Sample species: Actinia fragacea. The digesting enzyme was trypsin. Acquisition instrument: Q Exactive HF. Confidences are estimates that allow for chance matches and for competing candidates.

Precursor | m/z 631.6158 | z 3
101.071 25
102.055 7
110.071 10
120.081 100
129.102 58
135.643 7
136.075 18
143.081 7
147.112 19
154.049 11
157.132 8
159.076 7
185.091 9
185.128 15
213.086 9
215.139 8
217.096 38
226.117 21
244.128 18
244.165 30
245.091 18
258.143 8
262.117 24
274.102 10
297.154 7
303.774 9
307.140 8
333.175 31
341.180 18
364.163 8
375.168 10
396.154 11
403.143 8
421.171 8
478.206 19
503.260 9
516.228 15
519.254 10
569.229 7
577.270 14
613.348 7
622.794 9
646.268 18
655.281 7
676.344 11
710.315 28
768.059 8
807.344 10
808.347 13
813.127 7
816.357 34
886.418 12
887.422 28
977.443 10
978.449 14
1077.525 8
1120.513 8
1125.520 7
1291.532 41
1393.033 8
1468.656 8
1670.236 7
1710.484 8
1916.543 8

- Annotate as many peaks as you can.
  120.081 [Imm-F]; 129.102 [y1-H2O]; 147.112 [y1]; 245.091 [b2-NH3]; 262.117 [b2]; 307.140 [y2]; 341.180 [PDK internal]; 364.163 [y3]; 478.206 [y4]; 569.229 [y10(2+)]; 577.270 [y5]; 646.268 [y12(2+)]; 655.281 [PDKPGC(cam) internal]; 676.344 [y6]; 710.315 [y13(2+)]; 807.344 [y15-H2O(2+)]; 816.357 [y15(2+)]; 977.443 [y9]; 1291.532 [y12]

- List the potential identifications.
  FNPDKPGC(cam)DADVVNGC(cam)K, 99%

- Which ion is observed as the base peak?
  m/z: 120.081 | Ion: Imm-F | Description: the immonium ion of phenylalanine

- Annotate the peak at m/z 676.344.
  You are looking at y6 at m/z 676.344, which corresponds to the last 6 residues (VVNGCK), charge 1+.

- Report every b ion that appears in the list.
  b2.

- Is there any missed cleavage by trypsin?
  It has none.